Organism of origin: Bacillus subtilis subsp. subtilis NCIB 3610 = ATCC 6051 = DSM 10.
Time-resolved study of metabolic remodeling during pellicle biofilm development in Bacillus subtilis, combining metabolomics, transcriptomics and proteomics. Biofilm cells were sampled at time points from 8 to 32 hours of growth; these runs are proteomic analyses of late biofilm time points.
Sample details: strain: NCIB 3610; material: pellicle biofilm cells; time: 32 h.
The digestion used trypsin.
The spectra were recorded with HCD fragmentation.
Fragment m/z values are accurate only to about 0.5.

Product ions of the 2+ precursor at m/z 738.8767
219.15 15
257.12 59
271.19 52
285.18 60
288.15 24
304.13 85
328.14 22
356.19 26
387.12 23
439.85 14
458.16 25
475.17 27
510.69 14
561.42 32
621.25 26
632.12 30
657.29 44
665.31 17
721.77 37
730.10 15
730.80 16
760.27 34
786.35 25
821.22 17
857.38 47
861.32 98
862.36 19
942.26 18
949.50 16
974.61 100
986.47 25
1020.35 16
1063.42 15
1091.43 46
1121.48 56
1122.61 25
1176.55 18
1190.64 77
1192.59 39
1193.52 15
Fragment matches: y2 at 304.13, y6 at 632.12, y7 at 760.27, y8 at 861.32, y9 at 974.61, y10 at 1121.48, y11 at 1192.59, b3 at 285.18, b4 at 356.19, a3 at 257.12, a4 at 328.14, a5 at 475.17, y5 or y10^2+ at 561.42, p-H2O^2+ at 730.10, y8 13C at 862.36, y10 13C at 1122.61, y11 13C at 1193.52
Best hit: VGQAFLTQAAADER [99%]
Chemical formula: C63H101N19O22
Monoisotopic mass: 1475.7369 Da
Backbone bonds with an ion: 7 of 13
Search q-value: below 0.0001
Source protein: Uncharacterized protein YheG (yheG, O07548)
Location: 12-25
Protein's organism: Bacillus subtilis
Order taken from the database: V1-Q3, A9-D12, E13-R14